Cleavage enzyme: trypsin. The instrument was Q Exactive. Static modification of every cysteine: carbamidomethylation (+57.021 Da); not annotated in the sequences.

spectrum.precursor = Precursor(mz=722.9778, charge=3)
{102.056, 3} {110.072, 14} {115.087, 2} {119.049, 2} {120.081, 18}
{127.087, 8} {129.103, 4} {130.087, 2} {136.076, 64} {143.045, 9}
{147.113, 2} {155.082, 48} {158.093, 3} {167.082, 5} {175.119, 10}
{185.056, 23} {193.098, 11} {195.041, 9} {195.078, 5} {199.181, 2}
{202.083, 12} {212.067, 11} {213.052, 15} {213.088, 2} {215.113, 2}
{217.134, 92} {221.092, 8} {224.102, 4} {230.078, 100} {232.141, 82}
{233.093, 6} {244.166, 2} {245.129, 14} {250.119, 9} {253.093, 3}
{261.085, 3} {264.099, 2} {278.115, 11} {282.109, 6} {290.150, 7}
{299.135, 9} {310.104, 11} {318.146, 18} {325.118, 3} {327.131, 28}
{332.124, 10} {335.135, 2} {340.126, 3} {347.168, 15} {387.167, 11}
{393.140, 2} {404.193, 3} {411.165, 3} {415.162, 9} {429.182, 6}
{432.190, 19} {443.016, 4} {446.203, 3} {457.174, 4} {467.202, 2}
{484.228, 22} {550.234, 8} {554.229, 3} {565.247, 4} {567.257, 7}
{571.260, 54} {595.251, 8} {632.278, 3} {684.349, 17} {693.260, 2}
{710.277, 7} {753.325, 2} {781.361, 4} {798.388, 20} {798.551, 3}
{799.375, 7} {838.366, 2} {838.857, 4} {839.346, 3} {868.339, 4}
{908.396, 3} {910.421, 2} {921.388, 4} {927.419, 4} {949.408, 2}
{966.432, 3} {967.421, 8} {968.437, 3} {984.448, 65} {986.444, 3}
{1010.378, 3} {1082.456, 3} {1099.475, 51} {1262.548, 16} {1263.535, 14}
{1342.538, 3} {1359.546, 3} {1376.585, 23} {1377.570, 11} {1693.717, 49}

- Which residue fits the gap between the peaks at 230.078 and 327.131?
  Observed difference: 97.053. Matching residue: proline (P). Residue mass: 97.053.

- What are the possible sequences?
  DNPFPGYNYDGENLSHDGR
Confidence in the match: confident

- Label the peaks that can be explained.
  230.078: b2
217.134: internal PF-CO
232.141: y2
984.448: y9
136.076: Imm-Y
571.260: b5
1099.475: y10
1693.717: y15
155.082: internal PG
327.131: b3
1376.585: y12
484.228: y4
798.388: y7
432.190: internal PGYN
318.146: internal PGY
120.081: Imm-F
684.349: y6
1262.548: y11
213.052: b2-NH3
347.168: y3
110.072: Imm-H
245.129: internal PF
202.083: a2
310.104: b3-NH3
193.098: internal GY-CO
212.067: b2-H2O
278.115: internal YN
175.119: y1
299.135: a3
250.119: internal YN-CO
127.087: internal PG-CO
595.251: internal PGYNY
967.421: y9-NH3
550.234: y10²⁺
221.092: internal GY
710.277: internal PGYNYD
781.361: y7-NH3
927.419: y8
838.857: y15-NH3²⁺
457.174: b4-NH3
966.432: y9-H2O
253.093: internal HD
340.126: internal SHD
1359.546: y12-NH3
1082.456: y10-NH3
554.229: b5-NH3
102.056: Imm-E
158.093: y1-NH3
335.135: internal GYN
838.366: y15-H2O²⁺
393.140: internal NYD
215.113: y2-NH3
467.202: y4-NH3

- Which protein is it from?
  Alpha amylase, catalytic domain protein (TPHV1_20117, A0A0B7GXD0, Treponema phagedenis), residues 437 to 455; it is shared, with other genes numbering 1.

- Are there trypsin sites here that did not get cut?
  Missed sites: 0.

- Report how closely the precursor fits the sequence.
  Against the calculated m/z of 722.9752, the error is +3.5 ppm.